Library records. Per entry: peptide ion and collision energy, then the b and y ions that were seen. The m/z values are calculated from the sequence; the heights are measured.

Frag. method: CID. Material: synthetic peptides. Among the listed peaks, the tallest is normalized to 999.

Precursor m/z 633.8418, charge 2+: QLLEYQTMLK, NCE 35
-----
242.1499 [120] b2
260.1969 [140] y2
310.6754 [20] y5++
355.2340 [110] b3
391.2374 [130] y3
392.2071 [30] y6++
456.7284 [40] y7++
484.2766 [120] b4
492.2850 [420] y4
513.2704 [340] y8++
620.3436 [569] y5
647.3399 [40] b5
775.3985 [40] b6
783.4069 [999] y6
876.4462 [30] b7
912.4495 [559] y7
1007.4866 [80] b8
1025.5336 [500] y8
1120.5707 [90] b9
1138.6177 [170] y9
-----

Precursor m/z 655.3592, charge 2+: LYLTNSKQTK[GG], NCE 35
-----
261.1557 [480] y1
277.1547 [629] b2
362.2034 [380] y2
390.2387 [190] b3
410.2196 [40] y6++
460.7434 [120] y7++
474.7611 [40] b8++
490.2620 [140] y3
491.2864 [190] b4
517.2855 [999] y8++
525.2849 [30] b9++
598.8171 [370] y9++
605.3293 [90] b5
618.3569 [280] y4
692.3614 [50] b6
705.3890 [400] y5
819.4319 [679] y6
820.4564 [270] b7
920.4796 [999] y7
948.5149 [270] b8
1033.5636 [500] y8
1049.5626 [529] b9
-----

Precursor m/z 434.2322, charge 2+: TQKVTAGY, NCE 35
-----
182.0812 [290] y1
229.1421 [20] b4++
230.1135 [380] b2
239.1026 [250] y2
310.1397 [80] y3
343.6952 [30] b7++
358.2085 [50] b3
383.7083 [60] y7++
411.1874 [210] y4
457.2769 [120] b4
510.2558 [100] y5
558.3246 [110] b5
629.3617 [210] b6
638.3508 [999] y6
686.3832 [230] b7
766.4094 [40] y7
-----

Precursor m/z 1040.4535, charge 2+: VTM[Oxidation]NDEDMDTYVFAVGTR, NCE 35
-----
333.1881 [360] y3
432.2565 [230] y4
462.2017 [20] b4
503.2936 [340] y5
577.2286 [70] b5
650.3621 [999] y6
706.2712 [60] b6
749.4304 [490] y7
821.2982 [110] b7
866.8778 [30] y15++
912.4938 [300] y8
940.3955 [220] y16++
952.3387 [90] b8
990.9193 [100] y17++
1013.5414 [250] y9
1067.3656 [100] b9
1128.5684 [380] y10
1168.4133 [90] b10
1259.6089 [190] y11
1331.4766 [150] b11
1374.6359 [180] y12
1430.5450 [300] b12
1503.6785 [120] y13
1577.6134 [110] b13
1618.7053 [50] y14
1648.6505 [120] b14
1732.7483 [60] y15
1747.7190 [260] b15
1804.7405 [10] b16
1905.7881 [10] b17
-----

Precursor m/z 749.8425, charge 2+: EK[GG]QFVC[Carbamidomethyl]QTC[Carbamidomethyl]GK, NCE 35
-----
297.1392 [100] y5++
364.1649 [360] y3
372.1878 [280] b2
373.6952 [20] b5++
453.7105 [40] b6++
465.2126 [659] y4
500.2463 [250] b3
564.2523 [10] y9++
593.2712 [370] y5
647.3148 [40] b4
685.3212 [170] y10++
753.3018 [330] y6
852.3702 [849] y7
906.4138 [70] b6
999.4387 [999] y8
1034.4724 [70] b7
1127.4972 [839] y9
1135.5200 [70] b8
1295.5507 [70] b9
1352.5721 [50] b10
-----

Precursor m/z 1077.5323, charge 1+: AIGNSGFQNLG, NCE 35
-----
431.2249 [33] y4
500.2463 [11] b6
578.2933 [22] y5
635.3148 [22] y6
647.3148 [109] b7
722.3468 [98] y7
775.3734 [119] b8
836.3897 [65] y8
889.4163 [206] b9
893.4112 [489] y9
1002.5003 [999] b10
1006.4952 [22] y10
-----

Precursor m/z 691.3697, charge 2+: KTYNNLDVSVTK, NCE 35
-----
230.1499 [140] b2
248.1605 [400] y2
347.2289 [110] y3
381.2238 [20] y7++
393.2133 [30] b3
425.2087 [20] b7++
434.2609 [410] y4
438.2453 [20] y8++
474.7429 [20] b8++
495.2667 [20] y9++
507.2562 [30] b4
518.2589 [50] b9++
533.3293 [999] y5
567.7931 [40] b10++
576.7984 [60] y10++
618.3170 [200] b11++
621.2991 [40] b5
627.3223 [460] y11++
648.3563 [380] y6
734.3832 [110] b6
761.4404 [210] y7
849.4101 [849] b7
875.4833 [210] y8
948.4785 [310] b8
989.5262 [260] y9
1035.5105 [170] b9
1134.5790 [619] b10
1152.5895 [490] y10
1235.6266 [320] b11
1253.6372 [719] y11
-----

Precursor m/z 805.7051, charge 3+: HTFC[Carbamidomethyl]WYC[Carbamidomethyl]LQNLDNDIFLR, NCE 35
-----
288.2030 [90] y2
435.2714 [400] y3
448.1814 [40] b6++
503.2718 [30] y8++
528.1968 [60] b7++
546.2130 [40] b4
548.3555 [100] y4
560.2933 [90] y9++
584.7388 [160] b8++
624.3226 [60] y10++
648.7681 [180] b9++
663.3824 [120] y5
680.8646 [80] y11++
705.7896 [300] b10++
732.2922 [130] b5
760.8799 [80] y12++
762.3315 [999] b11++
777.4254 [280] y6
819.8450 [40] b12++
842.4116 [80] y13++
876.8665 [60] b13++
892.4523 [669] y7
895.3556 [200] b6
934.3799 [140] b14++
935.4512 [80] y14++
990.9220 [430] b15++
1005.5364 [180] y8
1055.3862 [170] b7
1064.4562 [230] b16++
1089.0007 [20] y16++
1119.5793 [250] y9
1120.9983 [290] b17++
1168.4703 [90] b8
1247.6378 [60] y10
1296.5288 [120] b9
1360.7219 [20] y11
1410.5718 [30] b10
1523.6559 [10] b11
-----

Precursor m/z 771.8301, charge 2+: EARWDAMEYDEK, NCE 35
-----
276.1554 [210] y2
357.1881 [64] b3
391.1823 [81] y3
495.2109 [32] b8++
500.7000 [32] y8++
543.2674 [81] b4
554.2457 [258] y4
634.2560 [32] b10++
658.2944 [435] b5
671.7902 [48] y10++
683.2883 [129] y5
698.7773 [64] b11++
707.3088 [983] y11++
729.3315 [161] b6
814.3287 [64] y6
860.3719 [226] b7
885.3658 [370] y7
989.4146 [435] b8
1000.3928 [48] y8
1152.4779 [226] b9
1186.4722 [64] y9
1267.5048 [999] b10
1396.5474 [274] b11
-----

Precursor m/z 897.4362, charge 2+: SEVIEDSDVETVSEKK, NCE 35
-----
275.2078 [80] y2
316.1503 [310] b3
404.2504 [30] y3
429.2344 [130] b4
460.2584 [10] y8++
491.2824 [430] y4
517.7719 [20] y9++
558.2770 [110] b5
561.2878 [60] y10++
590.3508 [180] y5
618.8013 [649] y11++
673.3039 [150] b6
683.3226 [260] y12++
691.3985 [350] y6
739.8647 [559] y13++
760.3359 [80] b7
789.3989 [999] y14++
820.4411 [470] y7
853.9202 [100] y15++
875.3629 [280] b8
919.5095 [500] y8
974.4313 [120] b9
1034.5364 [260] y9
1103.4739 [170] b10
1121.5685 [779] y10
1204.5216 [60] b11
1236.5955 [839] y11
1303.5900 [70] b12
1365.6379 [889] y12
1390.6221 [10] b13
1478.7220 [260] y13
1519.6646 [20] b14
1577.7905 [40] y14
1647.7595 [30] b15
-----